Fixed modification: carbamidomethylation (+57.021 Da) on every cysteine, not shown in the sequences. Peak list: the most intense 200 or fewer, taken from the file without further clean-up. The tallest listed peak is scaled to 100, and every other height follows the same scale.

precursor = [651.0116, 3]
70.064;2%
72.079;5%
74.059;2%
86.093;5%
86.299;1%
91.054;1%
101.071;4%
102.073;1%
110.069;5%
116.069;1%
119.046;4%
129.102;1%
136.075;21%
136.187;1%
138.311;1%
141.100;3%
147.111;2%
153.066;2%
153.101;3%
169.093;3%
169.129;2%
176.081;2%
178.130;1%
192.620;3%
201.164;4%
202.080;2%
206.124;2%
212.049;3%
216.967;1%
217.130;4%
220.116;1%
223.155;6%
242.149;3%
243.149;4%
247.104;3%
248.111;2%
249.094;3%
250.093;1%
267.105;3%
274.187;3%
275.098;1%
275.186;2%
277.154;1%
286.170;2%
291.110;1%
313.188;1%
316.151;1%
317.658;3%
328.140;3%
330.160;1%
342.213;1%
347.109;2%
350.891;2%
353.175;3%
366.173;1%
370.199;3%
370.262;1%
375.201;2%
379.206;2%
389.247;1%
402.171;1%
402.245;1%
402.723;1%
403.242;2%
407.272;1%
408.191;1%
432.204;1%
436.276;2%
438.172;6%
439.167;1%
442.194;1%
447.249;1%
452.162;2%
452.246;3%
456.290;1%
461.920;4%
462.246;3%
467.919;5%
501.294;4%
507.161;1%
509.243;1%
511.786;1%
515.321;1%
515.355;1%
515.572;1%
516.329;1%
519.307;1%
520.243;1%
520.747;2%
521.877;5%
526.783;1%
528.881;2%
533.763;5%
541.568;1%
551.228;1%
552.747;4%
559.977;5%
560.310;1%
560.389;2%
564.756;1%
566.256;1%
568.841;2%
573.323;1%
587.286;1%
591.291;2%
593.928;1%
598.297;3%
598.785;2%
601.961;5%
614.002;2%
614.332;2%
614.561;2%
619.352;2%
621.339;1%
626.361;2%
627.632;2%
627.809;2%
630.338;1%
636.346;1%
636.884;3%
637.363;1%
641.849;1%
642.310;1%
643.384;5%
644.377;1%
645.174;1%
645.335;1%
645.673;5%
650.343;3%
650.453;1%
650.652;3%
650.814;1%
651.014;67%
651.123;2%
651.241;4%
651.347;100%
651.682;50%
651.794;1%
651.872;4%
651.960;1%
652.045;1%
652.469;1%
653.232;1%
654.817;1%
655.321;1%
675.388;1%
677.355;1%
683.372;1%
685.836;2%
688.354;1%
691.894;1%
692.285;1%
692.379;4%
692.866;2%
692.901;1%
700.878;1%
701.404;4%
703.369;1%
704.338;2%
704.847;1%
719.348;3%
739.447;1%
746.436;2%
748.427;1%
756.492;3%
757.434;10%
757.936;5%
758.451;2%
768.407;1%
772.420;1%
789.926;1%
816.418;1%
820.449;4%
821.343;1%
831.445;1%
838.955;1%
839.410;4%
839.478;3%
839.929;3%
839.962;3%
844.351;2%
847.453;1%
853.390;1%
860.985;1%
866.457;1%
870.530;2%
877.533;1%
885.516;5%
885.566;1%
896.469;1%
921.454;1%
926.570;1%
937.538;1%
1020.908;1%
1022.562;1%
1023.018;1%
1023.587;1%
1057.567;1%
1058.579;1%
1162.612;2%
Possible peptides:
1) [-17.0265]-QYYLQHIHELQLQVR, 90%
Modifications: cyclisation to pyroglutamate on the N-terminus; Formula: C90H135N25O24; Calculated monoisotopic mass: 1950.0112 Da; Error: +0.9 ppm; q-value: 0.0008; Precursor neutral mass: 1950.013 Da
Peaks accounted for: 651.347 [prec^3+ 13C] | 651.014 [prec^3+] | 651.682 [prec^3+ 13C2] | 136.075 [immonium Y] | 757.434 [y12^2+] | 438.172 [b3] | 110.069 [immonium H] | 72.079 [immonium V] | 533.763 [b8^2+] | 885.516 [y7] | 757.936 [y12^2+ 13C] | 643.384 [y5] | 101.071 [immonium Q] | 692.379 [y11-NH3^2+] | 839.410 [b13^2+] | 274.187 [y2] | 247.104 [a2] | 614.002 [y14^3+] | 614.332 [y14^3+ 13C] | 379.206 [int LQH] | 626.361 [y5-NH3] | 654.817 [b10^2+] | 275.098 [b2] | 402.245 [y3] | 691.894 [y11-H2O^2+] | 645.335 [prec-NH3^3+] | 515.321 [y4] | 655.321 [b10^2+ 13C] | 1022.562 [y8] | 838.955 [y13^2+] | 700.878 [y11^2+] | 739.447 [y6-NH3] | 516.329 [y4 13C] | 748.427 [y12-H2O^2+] | 511.786 [y8^2+]

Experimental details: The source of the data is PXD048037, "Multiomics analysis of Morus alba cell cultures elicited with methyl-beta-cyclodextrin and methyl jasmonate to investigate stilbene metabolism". The origin of the sample is Morus alba. Sample details: material: suspension culture cells; extract: total protein, phenol extraction, tryptic digest; time: 24 h. Enzymatic digestion was performed using trypsin. Setup: 6550 iFunnel Q-TOF LC/MS, CID.